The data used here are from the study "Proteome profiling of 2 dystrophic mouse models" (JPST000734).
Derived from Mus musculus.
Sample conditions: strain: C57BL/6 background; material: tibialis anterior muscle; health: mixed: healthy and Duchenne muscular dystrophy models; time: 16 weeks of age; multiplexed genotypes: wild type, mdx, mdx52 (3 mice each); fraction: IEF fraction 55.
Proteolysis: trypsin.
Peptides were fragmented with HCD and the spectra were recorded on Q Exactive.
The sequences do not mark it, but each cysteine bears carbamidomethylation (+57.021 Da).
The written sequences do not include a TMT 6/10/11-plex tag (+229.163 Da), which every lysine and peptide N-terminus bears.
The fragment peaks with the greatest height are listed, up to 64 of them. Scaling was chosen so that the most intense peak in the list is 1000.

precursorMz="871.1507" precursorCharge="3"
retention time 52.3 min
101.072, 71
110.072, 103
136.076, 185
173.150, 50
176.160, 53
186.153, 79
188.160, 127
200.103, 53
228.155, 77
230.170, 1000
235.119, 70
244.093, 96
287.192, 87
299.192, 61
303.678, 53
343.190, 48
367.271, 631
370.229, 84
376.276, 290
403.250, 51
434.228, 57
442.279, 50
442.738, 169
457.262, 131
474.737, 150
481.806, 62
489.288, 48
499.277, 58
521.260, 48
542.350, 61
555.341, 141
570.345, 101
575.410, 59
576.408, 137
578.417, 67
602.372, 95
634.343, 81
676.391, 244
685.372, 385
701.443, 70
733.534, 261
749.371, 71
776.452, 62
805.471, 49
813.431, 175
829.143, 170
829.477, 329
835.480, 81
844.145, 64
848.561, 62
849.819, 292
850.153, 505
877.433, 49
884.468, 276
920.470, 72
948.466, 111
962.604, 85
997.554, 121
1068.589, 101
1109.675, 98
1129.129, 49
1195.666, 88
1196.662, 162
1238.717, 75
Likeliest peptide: GM(+15.99)SIDQALAQLEFNDKK
Posterior probability: 99%
Modifications: oxidation on M2; Chemical formula: C106[13C]12H194N25[15N]3O35S; Theoretical neutral mass: 2610.4296 Da; Intensity explained: 62%; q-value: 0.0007; Protein match: Large ribosomal subunit protein uL22m (Mrpl22, Q8BU88); Residues: 90-106; Organism: Mus musculus; Observed mass: 2610.430 Da; Residues the ladder does not order: L8-L11
Fragment matches:
101.072, 71 [immonium Q]
110.072, 103 [unknown]
136.076, 185 [unknown]
173.150, 50 [unknown]
176.160, 53 [unknown]
186.153, 79 [unknown]
188.160, 127 [unknown]
200.103, 53 [unknown]
228.155, 77 [unknown]
230.170, 1000 [cleaved tag]
235.119, 70 [unknown]
244.093, 96 [unknown]
287.192, 87 [b1]
299.192, 61 [unknown]
303.678, 53 [unknown]
343.190, 48 [unknown]
367.271, 631 [y2 2+]
370.229, 84 [b2-CH4SO]
376.276, 290 [y1]
403.250, 51 [unknown]
434.228, 57 [b2]
442.279, 50 [unknown]
442.738, 169 [unknown]
457.262, 131 [b3-CH4SO]
474.737, 150 [unknown]
481.806, 62 [y4 2+]
489.288, 48 [unknown]
499.277, 58 [unknown]
521.260, 48 [b3]
542.350, 61 [unknown]
555.341, 141 [y5 2+]
570.345, 101 [b4-CH4SO]
575.410, 59 [unknown]
576.408, 137 [unknown]
578.417, 67 [unknown]
602.372, 95 [unknown]
634.343, 81 [b4]
676.391, 244 [unknown]
685.372, 385 [b5-CH4SO]
701.443, 70 [unknown]
733.534, 261 [y2]
749.371, 71 [b5]
776.452, 62 [unknown]
805.471, 49 [unknown]
813.431, 175 [b6-CH4SO]
829.143, 170 [unknown]
829.477, 329 [unknown]
835.480, 81 [unknown]
844.145, 64 [unknown]
848.561, 62 [y3]
849.819, 292 [p-CH4SO 3+]
850.153, 505 [p-CH4SO 3+ M+1]
877.433, 49 [b6]
884.468, 276 [b7-CH4SO]
920.470, 72 [a7]
948.466, 111 [b7]
962.604, 85 [y4]
997.554, 121 [b8-CH4SO]
1068.589, 101 [b9-CH4SO]
1109.675, 98 [y5]
1129.129, 49 [unknown]
1195.666, 88 [unknown]
1196.662, 162 [unknown]
1238.717, 75 [y6]